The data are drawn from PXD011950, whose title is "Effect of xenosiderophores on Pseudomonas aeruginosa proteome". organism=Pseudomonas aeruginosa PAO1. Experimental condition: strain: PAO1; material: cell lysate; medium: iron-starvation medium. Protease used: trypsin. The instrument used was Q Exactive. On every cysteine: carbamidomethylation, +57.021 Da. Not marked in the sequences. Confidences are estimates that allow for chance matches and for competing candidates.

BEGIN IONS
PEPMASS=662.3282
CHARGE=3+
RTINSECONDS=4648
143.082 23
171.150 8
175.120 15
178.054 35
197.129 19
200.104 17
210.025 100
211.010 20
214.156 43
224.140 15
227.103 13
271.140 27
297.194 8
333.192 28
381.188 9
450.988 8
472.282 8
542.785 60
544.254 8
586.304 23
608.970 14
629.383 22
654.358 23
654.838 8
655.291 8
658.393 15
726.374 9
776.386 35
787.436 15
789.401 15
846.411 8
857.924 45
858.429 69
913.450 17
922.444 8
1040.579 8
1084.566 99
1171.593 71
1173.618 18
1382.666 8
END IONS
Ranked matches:
#1 AAQYTAAHPGEVCPAKWK 90%
Mods: only the fixed ones
Monoisotopic mass: 1983.9625 Da
Mass error: +0.1 ppm
Backbone bonds with an ion: 8 of 17
Protein match: Alkyl hydroperoxide reductase C (ahpC, Q02UU0)
Position in protein: 154-171
Order not fixed by the main ion series: T5-A7, P9-V12, P14-K16, W17-K18
Fragment matches:
1171.593,y10
858.429,y15^2 isotope
857.924,y15^2
776.386,y14^2
333.192,y2
271.140,b3
143.082,b2
586.304,y10^2
629.383,y5
913.450,y16-NH3^2
789.401,y6
381.188,internal TAAH
297.194,internal PAK
654.838,y11^2